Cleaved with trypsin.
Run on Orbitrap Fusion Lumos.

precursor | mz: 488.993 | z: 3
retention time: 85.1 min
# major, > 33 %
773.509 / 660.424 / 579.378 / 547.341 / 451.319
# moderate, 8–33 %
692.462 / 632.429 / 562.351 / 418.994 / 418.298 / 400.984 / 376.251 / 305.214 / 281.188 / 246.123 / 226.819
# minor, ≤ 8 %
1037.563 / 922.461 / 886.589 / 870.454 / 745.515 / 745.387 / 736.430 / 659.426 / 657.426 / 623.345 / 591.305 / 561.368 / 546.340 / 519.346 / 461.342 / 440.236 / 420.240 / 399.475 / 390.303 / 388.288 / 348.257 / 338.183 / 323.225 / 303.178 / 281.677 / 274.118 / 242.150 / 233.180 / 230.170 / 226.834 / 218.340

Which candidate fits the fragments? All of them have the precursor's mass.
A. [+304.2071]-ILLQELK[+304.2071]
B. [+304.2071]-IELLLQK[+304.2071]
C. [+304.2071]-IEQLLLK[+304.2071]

Answer B: [+304.2071]-IELLLQK[+304.2071].

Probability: 0.90
Peak annotations: 451.319 [y1], 579.378 [y2], 692.462 [y3], 418.298 [b1], 547.341 [b2], 660.424 [b3], 773.509 [b4], 886.589 [b5], 561.368 [y2-H2O], 562.351 [y2-NH3], 281.677 [y2-NH3^2], 390.303 [a1], 519.346 [a2], 632.429 [a3], 745.515 [a4], 242.150 [int LQ], 305.214 [intact tag]